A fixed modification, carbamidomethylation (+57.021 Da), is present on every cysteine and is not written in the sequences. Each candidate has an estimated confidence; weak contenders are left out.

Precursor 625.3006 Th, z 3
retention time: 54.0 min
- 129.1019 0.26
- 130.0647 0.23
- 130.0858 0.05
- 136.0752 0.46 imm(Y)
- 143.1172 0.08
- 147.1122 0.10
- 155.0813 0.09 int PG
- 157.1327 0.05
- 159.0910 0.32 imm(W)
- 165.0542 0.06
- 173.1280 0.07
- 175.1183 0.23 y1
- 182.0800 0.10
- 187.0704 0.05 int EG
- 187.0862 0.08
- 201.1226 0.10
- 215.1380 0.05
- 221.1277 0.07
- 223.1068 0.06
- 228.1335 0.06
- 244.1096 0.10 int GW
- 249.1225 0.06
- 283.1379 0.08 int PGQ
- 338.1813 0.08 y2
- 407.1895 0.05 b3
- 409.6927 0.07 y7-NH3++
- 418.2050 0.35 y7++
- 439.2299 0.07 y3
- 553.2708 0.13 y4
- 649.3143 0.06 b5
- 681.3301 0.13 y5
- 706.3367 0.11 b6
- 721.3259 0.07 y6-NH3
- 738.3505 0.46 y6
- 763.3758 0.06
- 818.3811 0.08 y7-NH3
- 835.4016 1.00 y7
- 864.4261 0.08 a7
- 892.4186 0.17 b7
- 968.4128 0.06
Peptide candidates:
- KYDLEGWFPGQNTYR (99%)
Molecular formula: C87H120N22O25
Monoisotopic mass: 1872.8795 Da
Mass error: +0.3 ppm
Explained intensity: 73%
Backbone bonds with an ion: 11 of 14
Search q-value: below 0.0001
Observed mass: 1872.880 Da

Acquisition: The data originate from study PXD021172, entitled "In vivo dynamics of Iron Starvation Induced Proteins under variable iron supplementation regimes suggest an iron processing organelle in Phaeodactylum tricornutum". The sample was sourced from Phaeodactylum tricornutum. The sample: material: cells. The digesting enzyme was trypsin. Which instrument? Q Exactive Plus.